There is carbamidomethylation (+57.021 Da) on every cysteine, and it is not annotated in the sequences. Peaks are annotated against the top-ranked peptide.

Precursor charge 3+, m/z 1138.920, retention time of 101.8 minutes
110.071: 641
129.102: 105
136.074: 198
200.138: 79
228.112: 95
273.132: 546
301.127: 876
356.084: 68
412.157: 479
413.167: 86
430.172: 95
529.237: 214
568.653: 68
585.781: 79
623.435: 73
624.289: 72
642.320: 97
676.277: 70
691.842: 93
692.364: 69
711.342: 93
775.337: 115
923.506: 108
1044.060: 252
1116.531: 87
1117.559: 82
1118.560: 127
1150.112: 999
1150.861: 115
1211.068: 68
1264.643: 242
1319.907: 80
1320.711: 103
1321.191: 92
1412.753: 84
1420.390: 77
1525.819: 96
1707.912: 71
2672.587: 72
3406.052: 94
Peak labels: 1044.060 (y18 2+); 1150.112 (y20 2+ +PD); 1320.711 (y23 2+ +ILD); 301.127 (b2 +HY); 430.172 (b3 +E); 529.237 (b4 +V); 676.277 (b5 +M(ox)); 775.337 (b6 +V); 1116.531 (b9 +ILD); 412.157 (b3-H2O); 711.342 (b6-CH4SO); 273.132 (a2); 110.071 (Imm-H); 136.074 (Imm-Y)
Shortlist:
* HYEVM(ox)VILDPDLEERSVSPLIENFLSVVR (90%)
Modified residues: oxidation on M5
Formula: C153H244N38O48S
Monoisotopic mass: 3413.7541 Da
Bonds covered: 7 of 28
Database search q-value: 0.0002
From protein: Small ribosomal subunit protein bS6 (rpsF, Q9X8U2)
Position in protein: 3-31

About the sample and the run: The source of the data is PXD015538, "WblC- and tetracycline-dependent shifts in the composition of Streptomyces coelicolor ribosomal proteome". In terms of species, the sample is from Streptomyces coelicolor A3(2). Experimental condition: strain: A3(2); material: 70S ribosome fraction; genotype: wild type; treatment: untreated. The sample was digested using trypsin. Fragment spectra were generated by HCD and measured on Q Exactive.